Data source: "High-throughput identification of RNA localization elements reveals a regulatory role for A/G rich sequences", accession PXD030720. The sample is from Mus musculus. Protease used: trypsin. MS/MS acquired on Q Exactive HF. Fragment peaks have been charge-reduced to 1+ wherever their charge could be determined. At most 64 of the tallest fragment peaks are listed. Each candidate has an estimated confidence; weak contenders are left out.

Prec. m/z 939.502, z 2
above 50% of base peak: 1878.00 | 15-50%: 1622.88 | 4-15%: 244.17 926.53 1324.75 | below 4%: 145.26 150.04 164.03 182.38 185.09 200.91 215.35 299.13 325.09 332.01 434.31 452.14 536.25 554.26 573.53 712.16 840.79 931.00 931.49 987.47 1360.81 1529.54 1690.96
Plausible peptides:
- SPAPSNPTLSPSTPAKTPK [highly likely, 90%]
Mods: none
Bond coverage: 5 of 18
From protein: Myb-binding protein 1A (Mybbp1a, Q7TPV4)
Position in protein: 1244-1262
Measured neutral mass: 1876.989 Da
Residues the ladder does not order: S1-P2, P4-N6, P7-S10, P11-T17, P18-K19
Annotation: 1878.00: precursor, 1622.88: y16, 1324.75: y13, 244.17: y2, 926.53: y9, 931.49: precursor-NH3²⁺ iso1, 554.26: b6, 931.00: precursor-NH3²⁺, 299.13: internal PSN, 536.25: b6-H2O, 185.09: b2